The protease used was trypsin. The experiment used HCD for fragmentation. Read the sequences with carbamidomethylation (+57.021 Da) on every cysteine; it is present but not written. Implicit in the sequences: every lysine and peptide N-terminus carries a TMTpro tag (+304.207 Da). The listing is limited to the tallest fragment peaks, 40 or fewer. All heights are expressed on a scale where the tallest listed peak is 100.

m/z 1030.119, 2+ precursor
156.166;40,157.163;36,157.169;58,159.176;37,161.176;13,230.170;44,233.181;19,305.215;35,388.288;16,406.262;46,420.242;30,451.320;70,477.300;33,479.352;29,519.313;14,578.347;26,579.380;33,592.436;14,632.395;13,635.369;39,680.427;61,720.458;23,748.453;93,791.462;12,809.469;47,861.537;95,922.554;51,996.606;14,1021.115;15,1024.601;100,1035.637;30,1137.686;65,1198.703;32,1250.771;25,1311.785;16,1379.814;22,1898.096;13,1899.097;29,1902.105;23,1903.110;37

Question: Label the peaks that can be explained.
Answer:
1024.601 b7
861.537 b6
748.453 b5
451.320 y1
1137.686 b8
680.427 y3
922.554 y5
809.469 y4
406.262 b1
635.369 b4
305.215 whole tag
579.380 y2
477.300 b2
1198.703 y7
1035.637 y6
578.347 b3
1250.771 b9
720.458 a5
1379.814 b10
1311.785 y8
1021.115 prec-18^2+
996.606 a7
791.462 y4-18

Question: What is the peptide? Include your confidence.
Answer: TATGLLYIIETQK
P(correct): 0.99
Could also be: -